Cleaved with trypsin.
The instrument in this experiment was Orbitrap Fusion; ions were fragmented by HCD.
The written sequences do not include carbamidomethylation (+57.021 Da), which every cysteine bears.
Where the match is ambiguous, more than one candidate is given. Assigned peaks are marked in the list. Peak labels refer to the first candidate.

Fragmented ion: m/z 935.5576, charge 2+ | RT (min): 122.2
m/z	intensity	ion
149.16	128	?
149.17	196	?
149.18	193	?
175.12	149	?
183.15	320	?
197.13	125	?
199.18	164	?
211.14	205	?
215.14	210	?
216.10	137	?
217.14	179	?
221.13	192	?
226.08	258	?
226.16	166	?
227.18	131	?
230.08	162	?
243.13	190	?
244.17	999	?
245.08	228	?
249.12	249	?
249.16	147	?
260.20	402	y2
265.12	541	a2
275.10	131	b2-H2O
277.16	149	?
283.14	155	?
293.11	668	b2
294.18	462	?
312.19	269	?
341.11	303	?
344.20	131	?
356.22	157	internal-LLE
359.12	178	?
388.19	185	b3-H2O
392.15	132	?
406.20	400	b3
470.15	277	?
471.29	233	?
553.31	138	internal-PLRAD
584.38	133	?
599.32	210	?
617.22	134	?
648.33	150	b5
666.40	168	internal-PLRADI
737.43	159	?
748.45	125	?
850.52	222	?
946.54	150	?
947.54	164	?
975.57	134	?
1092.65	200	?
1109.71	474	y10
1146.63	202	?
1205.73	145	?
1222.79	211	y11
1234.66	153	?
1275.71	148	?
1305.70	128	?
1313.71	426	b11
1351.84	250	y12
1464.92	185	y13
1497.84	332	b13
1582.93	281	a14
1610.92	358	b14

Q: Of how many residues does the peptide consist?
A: The peptide is 16 residues long.

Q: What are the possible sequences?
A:
1. EYLLELPLRADIALIK	confident

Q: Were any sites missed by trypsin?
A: 1 missed, following R9.

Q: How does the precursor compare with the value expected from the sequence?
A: The calculated m/z equals 935.5560; accordingly, the error equals +1.7 ppm.